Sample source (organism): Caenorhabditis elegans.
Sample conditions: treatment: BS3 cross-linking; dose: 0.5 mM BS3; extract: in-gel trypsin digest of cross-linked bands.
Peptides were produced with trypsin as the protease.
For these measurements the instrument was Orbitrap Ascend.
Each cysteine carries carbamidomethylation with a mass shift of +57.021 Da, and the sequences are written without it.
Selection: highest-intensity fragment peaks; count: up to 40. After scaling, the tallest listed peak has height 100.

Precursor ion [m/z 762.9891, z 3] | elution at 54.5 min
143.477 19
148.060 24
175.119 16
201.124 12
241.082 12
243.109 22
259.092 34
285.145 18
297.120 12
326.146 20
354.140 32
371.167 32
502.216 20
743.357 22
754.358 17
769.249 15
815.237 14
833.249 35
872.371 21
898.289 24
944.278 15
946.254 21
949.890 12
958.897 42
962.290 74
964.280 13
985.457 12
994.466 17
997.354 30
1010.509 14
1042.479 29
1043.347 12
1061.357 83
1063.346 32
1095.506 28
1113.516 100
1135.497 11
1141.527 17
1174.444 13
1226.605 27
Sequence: GAGGQPTTSDLGAIVEEEEM[Oxidation]EE with a sodium ion in place of a proton (+21.982 Da) (unlocalised) (tentative)
Precursor neutral mass: 2285.945 Da
Ions assigned: b13 (1113.516), y8 (1061.357), y7 (962.290), y6 (833.249), y2-H2O (259.092), b5-NH3 (354.140), b5 (371.167), y8-CH4SO (997.354), b12 (1042.479), b13-H2O (1095.506), b14 (1226.605), y1 (148.060), y7-CH4SO (898.289), b4 (243.109), b10 (872.371), internal PTTSD (502.216), y7-H2O (944.278), y6-CH4SO (769.249), y6-H2O (815.237), y9 (1174.444), y8-H2O (1043.347), b11 (985.457)